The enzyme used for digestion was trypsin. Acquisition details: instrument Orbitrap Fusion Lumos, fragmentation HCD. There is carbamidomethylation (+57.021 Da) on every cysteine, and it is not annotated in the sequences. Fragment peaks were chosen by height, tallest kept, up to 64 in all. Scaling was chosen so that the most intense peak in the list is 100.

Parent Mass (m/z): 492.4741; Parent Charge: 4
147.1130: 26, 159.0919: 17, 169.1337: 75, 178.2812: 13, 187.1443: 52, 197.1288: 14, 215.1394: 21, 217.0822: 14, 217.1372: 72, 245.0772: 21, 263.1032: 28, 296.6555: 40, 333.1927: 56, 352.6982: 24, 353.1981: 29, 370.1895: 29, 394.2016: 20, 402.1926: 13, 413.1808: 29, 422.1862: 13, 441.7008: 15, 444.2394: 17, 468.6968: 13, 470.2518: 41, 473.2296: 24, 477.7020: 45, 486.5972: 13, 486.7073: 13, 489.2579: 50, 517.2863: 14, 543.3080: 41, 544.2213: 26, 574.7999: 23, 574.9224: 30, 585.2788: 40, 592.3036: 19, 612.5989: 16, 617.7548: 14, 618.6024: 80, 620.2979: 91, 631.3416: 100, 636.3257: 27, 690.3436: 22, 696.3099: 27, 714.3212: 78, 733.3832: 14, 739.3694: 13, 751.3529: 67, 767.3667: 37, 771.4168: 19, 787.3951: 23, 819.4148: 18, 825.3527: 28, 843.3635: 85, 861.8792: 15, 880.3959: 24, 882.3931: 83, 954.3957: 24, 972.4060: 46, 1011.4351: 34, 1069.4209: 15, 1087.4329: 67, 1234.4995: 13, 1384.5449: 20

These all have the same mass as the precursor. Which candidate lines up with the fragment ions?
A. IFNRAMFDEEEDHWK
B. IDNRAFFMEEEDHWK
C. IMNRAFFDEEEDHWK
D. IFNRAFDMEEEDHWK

C, peptide IMNRAFFDEEEDHWK.

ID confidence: almost certain
Ion assignments: 843.3635 y6, 618.6024 y14^3, 714.3212 y5, 217.1372 a2, 1087.4329 y8, 333.1927 y2, 489.2579 NRAF internal, 972.4060 y7, 477.7020 y7-H2O^2, 470.2518 y3, 585.2788 y4, 574.9224 y13^3, 413.1808 y6-H2O^2, 263.1032 FD internal, 825.3527 y6-H2O, 696.3099 y5-H2O, 544.2213 y8^2, 147.1130 y1, 954.3957 y7-H2O, 473.2296 MNRA internal, 245.0772 DE internal, 159.0919 W immonium, 861.8792 y13^2, 1069.4209 y8-H2O, 733.3832 b6, 617.7548 y9^2, 217.0822 DE-CO internal, 486.7073 y7^2, 1234.4995 y9, 422.1862 y6^2, 402.1926 MNR internal